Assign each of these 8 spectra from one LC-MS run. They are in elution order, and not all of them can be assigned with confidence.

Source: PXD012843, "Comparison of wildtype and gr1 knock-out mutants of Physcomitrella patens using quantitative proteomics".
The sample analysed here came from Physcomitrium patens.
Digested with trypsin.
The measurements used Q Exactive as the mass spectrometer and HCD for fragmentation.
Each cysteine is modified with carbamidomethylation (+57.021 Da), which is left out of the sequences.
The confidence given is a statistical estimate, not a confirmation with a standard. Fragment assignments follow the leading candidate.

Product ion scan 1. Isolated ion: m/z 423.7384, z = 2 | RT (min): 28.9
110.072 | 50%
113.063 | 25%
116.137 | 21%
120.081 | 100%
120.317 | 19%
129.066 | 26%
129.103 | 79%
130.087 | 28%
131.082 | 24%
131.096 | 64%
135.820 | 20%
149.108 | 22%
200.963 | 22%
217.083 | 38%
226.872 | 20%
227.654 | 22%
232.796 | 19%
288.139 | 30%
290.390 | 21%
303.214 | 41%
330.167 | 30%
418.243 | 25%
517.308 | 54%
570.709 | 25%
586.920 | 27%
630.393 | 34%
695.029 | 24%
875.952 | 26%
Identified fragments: {"303.214": "y2", "418.243": "y3", "517.308": "y4", "630.393": "y5", "217.083": "b2", "330.167": "b3"}
Likeliest peptide: TDLVDKR (confidence 65%)

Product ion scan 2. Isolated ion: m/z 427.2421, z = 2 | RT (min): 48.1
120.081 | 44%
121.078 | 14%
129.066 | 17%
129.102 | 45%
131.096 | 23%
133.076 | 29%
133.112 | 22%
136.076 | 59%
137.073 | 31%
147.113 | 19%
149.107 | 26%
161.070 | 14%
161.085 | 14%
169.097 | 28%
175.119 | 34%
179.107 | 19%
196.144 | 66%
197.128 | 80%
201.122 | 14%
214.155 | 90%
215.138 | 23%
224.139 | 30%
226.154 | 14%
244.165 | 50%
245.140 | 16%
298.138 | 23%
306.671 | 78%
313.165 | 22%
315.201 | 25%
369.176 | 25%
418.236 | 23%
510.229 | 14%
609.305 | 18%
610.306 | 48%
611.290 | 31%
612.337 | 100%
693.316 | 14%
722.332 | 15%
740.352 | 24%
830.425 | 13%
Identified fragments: {"147.113": "y1", "244.165": "y2", "315.201": "y3", "612.337": "y6", "306.671": "y6(2+)", "129.102": "y1-18", "226.154": "y2-18", "224.139": "b2-18", "214.155": "a2", "418.236": "p-18(2+)", "298.138": "internal-PAE", "369.176": "internal-PAEA"}
Likeliest peptide: QLPAEAPK (confidence 75%)

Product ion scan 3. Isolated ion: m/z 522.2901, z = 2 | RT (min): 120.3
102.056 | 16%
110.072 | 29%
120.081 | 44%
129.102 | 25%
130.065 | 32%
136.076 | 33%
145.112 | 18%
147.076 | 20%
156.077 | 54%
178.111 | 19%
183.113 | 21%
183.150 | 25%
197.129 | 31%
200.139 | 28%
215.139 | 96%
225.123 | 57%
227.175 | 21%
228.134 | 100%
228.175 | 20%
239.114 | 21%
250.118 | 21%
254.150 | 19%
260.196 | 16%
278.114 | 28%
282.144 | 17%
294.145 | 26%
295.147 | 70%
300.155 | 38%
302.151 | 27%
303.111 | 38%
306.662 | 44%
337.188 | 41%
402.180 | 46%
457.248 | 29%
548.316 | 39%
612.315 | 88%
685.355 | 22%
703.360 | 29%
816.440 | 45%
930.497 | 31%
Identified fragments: {"260.196": "y2", "703.360": "y6", "816.440": "y7", "930.497": "y8", "228.134": "b2", "129.102": "y1-18", "685.355": "y6-18", "200.139": "a2"}
Likeliest peptide: ININVDDLK (confidence 80%)

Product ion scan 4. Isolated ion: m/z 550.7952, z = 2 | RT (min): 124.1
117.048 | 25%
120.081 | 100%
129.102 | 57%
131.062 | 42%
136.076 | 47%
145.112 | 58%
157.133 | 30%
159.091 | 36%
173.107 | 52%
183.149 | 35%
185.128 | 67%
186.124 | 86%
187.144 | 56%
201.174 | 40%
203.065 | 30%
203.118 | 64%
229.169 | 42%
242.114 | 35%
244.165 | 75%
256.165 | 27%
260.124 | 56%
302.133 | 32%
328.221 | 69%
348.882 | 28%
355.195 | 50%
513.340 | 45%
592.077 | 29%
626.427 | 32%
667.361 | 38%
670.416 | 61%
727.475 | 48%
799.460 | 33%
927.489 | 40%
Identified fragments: {"244.165": "y2", "670.416": "y6", "799.460": "y7", "203.065": "b2", "302.133": "b3", "129.102": "y1-18", "355.195": "y3-18"}
Likeliest peptide: SDVEALLEPK (confidence 80%)

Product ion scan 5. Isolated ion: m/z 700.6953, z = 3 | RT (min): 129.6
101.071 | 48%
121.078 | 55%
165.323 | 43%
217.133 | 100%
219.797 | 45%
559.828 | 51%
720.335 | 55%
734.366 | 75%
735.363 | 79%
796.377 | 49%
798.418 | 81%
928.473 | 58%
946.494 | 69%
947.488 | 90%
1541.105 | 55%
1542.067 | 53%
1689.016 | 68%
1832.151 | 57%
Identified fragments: none made
Likeliest peptide: none found

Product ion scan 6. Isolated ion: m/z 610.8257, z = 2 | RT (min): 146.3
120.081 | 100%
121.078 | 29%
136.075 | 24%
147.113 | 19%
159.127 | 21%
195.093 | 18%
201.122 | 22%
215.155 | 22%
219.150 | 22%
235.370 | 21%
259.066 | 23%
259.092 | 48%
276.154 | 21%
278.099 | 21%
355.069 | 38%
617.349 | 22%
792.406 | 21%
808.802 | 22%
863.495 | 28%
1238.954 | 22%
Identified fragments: {"147.113": "y1", "276.154": "y2", "617.349": "y5", "863.495": "y7", "259.092": "b2", "120.081": "imm. F"}
Likeliest peptide: EEVFVDIIEK (confidence 95%)
PTMs: none
Chemical formula: C56H89N11O19
Error: +2.6 ppm
Protein: MHD domain-containing protein (LOC112286228, A9SLC0)

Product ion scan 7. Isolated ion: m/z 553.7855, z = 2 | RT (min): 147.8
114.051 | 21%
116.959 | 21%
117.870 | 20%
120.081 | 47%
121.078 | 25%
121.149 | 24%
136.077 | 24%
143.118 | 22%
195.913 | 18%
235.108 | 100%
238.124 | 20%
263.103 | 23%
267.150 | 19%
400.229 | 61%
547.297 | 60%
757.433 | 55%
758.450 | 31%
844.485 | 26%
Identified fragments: {"400.229": "y4", "547.297": "y5", "757.433": "y7", "263.103": "b2", "235.108": "a2", "120.081": "imm. F"}
Likeliest peptide: DFSPLFPGAR (confidence 90%)
PTMs: none
Chemical formula: C52H75N13O14
Error: +0.7 ppm
Protein: Uncharacterized protein (LOC112289682, A9SRN5)

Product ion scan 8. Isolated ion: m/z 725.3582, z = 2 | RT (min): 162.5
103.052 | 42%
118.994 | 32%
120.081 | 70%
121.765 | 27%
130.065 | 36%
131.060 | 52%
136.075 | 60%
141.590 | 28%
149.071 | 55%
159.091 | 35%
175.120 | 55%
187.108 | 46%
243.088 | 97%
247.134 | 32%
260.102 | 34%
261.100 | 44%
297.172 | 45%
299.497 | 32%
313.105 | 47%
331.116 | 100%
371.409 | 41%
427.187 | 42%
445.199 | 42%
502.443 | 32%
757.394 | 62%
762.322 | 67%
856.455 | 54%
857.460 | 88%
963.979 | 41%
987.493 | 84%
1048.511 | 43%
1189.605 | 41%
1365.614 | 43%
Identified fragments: none made
Likeliest peptide: none found